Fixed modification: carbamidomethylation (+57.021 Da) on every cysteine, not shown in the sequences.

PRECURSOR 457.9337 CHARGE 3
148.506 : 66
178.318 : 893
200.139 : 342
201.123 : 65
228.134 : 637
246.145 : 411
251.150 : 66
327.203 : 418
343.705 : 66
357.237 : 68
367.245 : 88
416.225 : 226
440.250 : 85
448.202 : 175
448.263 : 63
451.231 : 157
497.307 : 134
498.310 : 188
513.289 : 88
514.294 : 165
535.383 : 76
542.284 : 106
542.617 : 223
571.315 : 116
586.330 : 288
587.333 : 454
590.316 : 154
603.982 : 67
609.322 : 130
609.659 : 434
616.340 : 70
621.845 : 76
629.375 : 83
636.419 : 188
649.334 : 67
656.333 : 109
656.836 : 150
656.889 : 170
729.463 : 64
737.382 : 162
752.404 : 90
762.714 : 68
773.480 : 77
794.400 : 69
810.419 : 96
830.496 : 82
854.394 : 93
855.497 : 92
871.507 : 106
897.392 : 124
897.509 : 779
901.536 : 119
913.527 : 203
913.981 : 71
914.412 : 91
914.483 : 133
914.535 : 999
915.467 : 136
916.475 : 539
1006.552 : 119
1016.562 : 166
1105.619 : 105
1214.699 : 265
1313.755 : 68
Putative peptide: IHVVIGHGADVVR, 99%
Formula: C61H102N20O16
Bonds covered: 10 of 12
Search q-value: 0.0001
Neutral mass: 1370.779 Da
Order taken from the database: V4-I5
Marked peaks: b2 = 251.150; z3 = 357.237; c3 = 367.245; y6 = 616.340; z12²⁺ = 621.845; c6 = 636.419; z7 = 737.382; c7 = 773.480; z8 = 794.400; y8 = 810.419; c8 = 830.496; c9 = 901.536; z10 = 1006.552; c10 = 1016.562; z11 = 1105.619; c12 = 1214.699

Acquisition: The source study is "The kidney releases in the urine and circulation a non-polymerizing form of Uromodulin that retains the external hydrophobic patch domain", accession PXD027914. Sample details: organism: Homo sapiens; method: Orbitrap Fusion Lumos, trypsin digest, EThcD. Proteins were subjected to digestion with trypsin. The spectra were recorded with EThcD fragmentation.